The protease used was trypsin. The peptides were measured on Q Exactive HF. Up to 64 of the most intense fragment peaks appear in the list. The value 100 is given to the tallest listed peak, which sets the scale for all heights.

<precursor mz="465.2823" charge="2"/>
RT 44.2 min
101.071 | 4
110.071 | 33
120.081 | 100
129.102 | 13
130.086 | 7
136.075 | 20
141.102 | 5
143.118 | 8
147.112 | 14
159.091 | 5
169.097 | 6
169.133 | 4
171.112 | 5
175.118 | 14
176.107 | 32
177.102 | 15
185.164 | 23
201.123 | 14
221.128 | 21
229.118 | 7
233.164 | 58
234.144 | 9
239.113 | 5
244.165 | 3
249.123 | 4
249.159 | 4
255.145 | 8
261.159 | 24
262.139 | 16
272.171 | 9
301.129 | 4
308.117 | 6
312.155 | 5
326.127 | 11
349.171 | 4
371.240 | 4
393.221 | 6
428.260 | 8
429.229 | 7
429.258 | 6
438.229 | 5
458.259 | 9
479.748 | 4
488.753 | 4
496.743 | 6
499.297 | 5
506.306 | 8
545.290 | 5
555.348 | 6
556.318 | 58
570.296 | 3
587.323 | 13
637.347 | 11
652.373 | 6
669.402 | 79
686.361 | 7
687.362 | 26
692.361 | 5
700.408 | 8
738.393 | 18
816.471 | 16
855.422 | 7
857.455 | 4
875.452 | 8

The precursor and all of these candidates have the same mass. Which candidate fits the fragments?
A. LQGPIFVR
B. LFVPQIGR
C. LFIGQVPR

Answer C: LFIGQVPR.

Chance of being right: 99%
Fragment matches:
101.071,imm(Q)
120.081,imm(F)
143.118,int(IG-CO)
171.112,int(IG)
175.118,y1
233.164,a2
255.145,y2-NH3
261.159,b2
272.171,y2
371.240,y3
499.297,y4
556.318,y5
652.373,y6-NH3
669.402,y6
816.471,y7
Probably mixed in: FTPATHTMLAFR [z=3] - b2 249.123, y3 393.221, y4 506.306, y5 637.347, y6 738.393, y7 875.452